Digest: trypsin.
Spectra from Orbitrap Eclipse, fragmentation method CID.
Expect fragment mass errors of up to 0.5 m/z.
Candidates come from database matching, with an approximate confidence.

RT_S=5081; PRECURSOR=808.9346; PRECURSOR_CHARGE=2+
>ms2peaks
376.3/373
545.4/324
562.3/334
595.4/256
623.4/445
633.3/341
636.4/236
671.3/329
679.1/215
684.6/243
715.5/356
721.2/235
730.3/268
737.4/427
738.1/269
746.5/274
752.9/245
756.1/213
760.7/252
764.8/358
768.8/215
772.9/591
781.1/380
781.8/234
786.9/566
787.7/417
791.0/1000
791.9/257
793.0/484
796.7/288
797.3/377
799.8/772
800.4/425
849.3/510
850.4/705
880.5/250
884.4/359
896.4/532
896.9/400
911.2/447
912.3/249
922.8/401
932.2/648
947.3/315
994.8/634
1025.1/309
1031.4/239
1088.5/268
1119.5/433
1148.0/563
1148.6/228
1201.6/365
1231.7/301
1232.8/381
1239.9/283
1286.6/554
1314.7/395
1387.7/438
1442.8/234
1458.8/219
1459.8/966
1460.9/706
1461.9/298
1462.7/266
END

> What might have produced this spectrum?
[+229.1629]-TYENFFGLLAGR
Match probability: 0.99

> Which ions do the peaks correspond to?
y8 (880.5); y9 (994.8); y10^2 (562.3); y11 (1286.6); b3 (623.4); b4 (737.4); b5 (884.4); b6 (1031.4); b7 (1088.5); b8 (1201.6); b9 (1314.7); b11 (1442.8); a3 (595.4); parent-18^2 (799.8)

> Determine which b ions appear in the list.
b3, b4, b5, b6, b7, b8, b9 and b11.

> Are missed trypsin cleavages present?
No missed sites.

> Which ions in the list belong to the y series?
y8, y9, y10 and y11.

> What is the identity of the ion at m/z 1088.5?
The identity of the m/z 1088.5 peak is b7: the first 7 residues (TYENFFG), charge 1+.